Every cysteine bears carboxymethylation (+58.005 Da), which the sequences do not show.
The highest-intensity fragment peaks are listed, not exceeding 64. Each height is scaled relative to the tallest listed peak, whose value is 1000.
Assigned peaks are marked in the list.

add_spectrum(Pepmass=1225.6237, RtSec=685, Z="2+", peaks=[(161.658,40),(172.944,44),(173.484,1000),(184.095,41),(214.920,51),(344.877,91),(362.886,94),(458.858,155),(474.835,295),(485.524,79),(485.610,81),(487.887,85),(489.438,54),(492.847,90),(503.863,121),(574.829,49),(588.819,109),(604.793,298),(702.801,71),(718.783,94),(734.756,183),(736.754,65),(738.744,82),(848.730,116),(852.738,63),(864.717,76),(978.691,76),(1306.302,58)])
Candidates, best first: no confident match

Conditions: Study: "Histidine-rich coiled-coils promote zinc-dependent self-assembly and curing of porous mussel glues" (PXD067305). Derived from Mytilus edulis. Digestion was done with trypsin. Acquisition instrument: Orbitrap Fusion.